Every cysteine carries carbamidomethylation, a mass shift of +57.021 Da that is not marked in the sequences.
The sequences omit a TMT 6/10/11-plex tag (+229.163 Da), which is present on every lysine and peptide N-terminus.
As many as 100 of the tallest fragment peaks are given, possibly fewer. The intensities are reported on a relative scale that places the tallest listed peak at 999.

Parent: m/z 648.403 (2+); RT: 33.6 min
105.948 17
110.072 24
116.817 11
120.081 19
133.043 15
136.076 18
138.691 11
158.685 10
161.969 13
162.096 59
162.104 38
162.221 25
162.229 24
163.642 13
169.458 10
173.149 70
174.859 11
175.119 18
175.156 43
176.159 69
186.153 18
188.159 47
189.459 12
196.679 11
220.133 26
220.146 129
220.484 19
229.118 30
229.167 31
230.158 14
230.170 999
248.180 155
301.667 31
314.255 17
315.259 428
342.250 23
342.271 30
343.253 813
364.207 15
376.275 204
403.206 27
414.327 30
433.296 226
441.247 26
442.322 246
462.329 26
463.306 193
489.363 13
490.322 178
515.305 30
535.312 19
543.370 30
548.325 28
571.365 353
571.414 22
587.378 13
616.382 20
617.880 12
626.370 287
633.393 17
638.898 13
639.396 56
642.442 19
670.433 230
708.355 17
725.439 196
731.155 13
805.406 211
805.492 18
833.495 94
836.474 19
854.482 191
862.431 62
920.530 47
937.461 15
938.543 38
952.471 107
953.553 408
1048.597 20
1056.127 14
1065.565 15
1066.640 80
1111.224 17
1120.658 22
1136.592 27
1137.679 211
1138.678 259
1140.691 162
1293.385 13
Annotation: immonium Y 136.076 | VE internal 229.118 | tag ion 230.170 | a1 315.259 | b1 343.253 | y1 376.275 | a2 414.327 | b2 442.322 | y2 463.306 | a3 543.370 | b3 571.365 | y3 626.370 | precursor-18^2+ 639.396 | a4 642.442 | b4 670.433 | y4 725.439 | b5 833.495 | y5-18 836.474 | y5 854.482 | b6 920.530 | y6 953.553
First choice: IVEVYSK, probability 99%
Modified residues: only the fixed ones | Elemental formula: C55[13C]8H104N10[15N]2O16 | Calculated mass: 1294.7902 Da | Explained intensity: 61% | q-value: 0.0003 | Organism: Oceanidesulfovibrio marinus | Measured neutral mass: 1294.791 Da | Order taken from the database: none

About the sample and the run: The sample analysed here came from Oceanidesulfovibrio marinus. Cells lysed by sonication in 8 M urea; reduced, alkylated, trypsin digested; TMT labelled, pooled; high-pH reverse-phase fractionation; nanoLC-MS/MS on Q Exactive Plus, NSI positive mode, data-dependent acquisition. Conditions of this sample: run type: fraction series; strain: CS1; material: cells. The sample was digested using trypsin. Precursors were fragmented using HCD; instrument: Q Exactive Plus.